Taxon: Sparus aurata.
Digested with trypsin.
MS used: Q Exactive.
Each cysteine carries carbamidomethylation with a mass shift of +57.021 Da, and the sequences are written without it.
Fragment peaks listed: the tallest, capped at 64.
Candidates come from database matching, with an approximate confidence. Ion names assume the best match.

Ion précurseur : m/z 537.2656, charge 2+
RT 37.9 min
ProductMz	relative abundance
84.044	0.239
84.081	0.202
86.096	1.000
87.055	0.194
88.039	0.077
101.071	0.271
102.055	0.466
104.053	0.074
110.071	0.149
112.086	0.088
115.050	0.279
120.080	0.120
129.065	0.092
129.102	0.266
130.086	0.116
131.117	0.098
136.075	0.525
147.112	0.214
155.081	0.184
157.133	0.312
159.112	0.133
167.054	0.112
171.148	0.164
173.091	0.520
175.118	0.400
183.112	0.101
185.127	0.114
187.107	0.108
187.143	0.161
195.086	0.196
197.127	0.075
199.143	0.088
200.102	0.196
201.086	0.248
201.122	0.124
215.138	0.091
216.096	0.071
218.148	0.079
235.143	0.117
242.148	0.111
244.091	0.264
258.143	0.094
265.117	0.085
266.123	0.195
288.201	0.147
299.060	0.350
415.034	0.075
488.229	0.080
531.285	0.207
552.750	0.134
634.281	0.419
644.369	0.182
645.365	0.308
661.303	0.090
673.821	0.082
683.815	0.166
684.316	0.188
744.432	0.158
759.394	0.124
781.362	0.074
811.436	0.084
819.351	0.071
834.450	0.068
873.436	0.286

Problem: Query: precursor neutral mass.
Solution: Applying (m/z − 1.00728) × 2 yields 1072.517 Da.

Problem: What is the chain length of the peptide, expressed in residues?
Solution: It contains 9 residues.

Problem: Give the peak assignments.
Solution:
y1	175.118
y2	288.201
y4	531.285
y5	644.369
y6	759.394
y7	873.436
b2	201.086
a2	173.091
immonium E-18	84.044
immonium L/I	86.096
immonium N	87.055
immonium D	88.039
immonium E	102.055
immonium R-17	112.086

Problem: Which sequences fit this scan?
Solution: AENDLNELR (confidence 99%)

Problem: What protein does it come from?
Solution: WD repeat-containing protein 26 (WDR26, A0A671WVT3), residues 180 to 188.

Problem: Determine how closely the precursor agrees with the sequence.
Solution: From the calculated m/z, 537.2647, an error of +1.6 ppm follows.

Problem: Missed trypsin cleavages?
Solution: No.